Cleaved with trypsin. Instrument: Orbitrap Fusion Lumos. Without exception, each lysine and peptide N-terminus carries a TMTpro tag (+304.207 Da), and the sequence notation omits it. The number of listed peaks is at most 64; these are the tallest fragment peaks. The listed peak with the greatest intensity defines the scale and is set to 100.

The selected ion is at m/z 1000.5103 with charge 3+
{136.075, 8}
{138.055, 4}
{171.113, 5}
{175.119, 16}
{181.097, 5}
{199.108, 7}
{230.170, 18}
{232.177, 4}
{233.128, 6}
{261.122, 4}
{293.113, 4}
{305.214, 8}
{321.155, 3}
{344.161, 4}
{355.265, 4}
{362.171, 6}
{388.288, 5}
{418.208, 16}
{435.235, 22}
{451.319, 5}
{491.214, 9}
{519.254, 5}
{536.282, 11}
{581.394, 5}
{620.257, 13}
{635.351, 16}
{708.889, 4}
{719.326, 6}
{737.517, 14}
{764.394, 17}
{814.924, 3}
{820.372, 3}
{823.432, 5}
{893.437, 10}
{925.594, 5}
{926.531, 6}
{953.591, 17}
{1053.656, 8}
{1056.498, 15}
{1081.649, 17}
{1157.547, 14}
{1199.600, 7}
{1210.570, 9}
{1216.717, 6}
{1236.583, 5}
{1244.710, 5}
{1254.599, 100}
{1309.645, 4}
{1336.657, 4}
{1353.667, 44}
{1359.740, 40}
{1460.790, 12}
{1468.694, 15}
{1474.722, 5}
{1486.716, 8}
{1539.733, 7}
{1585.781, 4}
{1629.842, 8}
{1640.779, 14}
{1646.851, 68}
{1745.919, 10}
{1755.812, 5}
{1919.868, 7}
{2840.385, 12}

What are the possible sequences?
- KSEQYDTADVPTYEEVTPYR [99%]

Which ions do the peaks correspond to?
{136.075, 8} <immonium Y>
{138.055, 4} <?>
{171.113, 5} <int. PT-CO>
{175.119, 16} <y1>
{181.097, 5} <int. PT-H2O>
{199.108, 7} <int. PT>
{230.170, 18} <?>
{232.177, 4} <?>
{233.128, 6} <int. PY-CO>
{261.122, 4} <int. PY>
{293.113, 4} <int. YE>
{305.214, 8} <cleaved tag>
{321.155, 3} <y2-NH3>
{344.161, 4} <int. PTY-H2O>
{355.265, 4} <?>
{362.171, 6} <int. PTY>
{388.288, 5} <?>
{418.208, 16} <y3-NH3>
{435.235, 22} <y3>
{451.319, 5} <?>
{491.214, 9} <int. PTYE>
{519.254, 5} <y4-NH3>
{536.282, 11} <y4>
{581.394, 5} <?>
{620.257, 13} <int. PTYEE>
{635.351, 16} <y5>
{708.889, 4} <?>
{719.326, 6} <int. PTYEEV>
{737.517, 14} <b1>
{764.394, 17} <y6>
{814.924, 3} <b9-H2O(2+)>
{820.372, 3} <?>
{823.432, 5} <?>
{893.437, 10} <y7>
{925.594, 5} <a3>
{926.531, 6} <?>
{953.591, 17} <b3>
{1053.656, 8} <a4>
{1056.498, 15} <y8>
{1081.649, 17} <b4>
{1157.547, 14} <y9>
{1199.600, 7} <?>
{1210.570, 9} <?>
{1216.717, 6} <a5>
{1236.583, 5} <y10-H2O>
{1244.710, 5} <b5>
{1254.599, 100} <y10>
{1309.645, 4} <?>
{1336.657, 4} <?>
{1353.667, 44} <y11>
{1359.740, 40} <b6>
{1460.790, 12} <b7>
{1468.694, 15} <y12>
{1474.722, 5} <?>
{1486.716, 8} <?>
{1539.733, 7} <y13>
{1585.781, 4} <?>
{1629.842, 8} <?>
{1640.779, 14} <y14>
{1646.851, 68} <b9>
{1745.919, 10} <b10>
{1755.812, 5} <y15>
{1919.868, 7} <?>
{2840.385, 12} <?>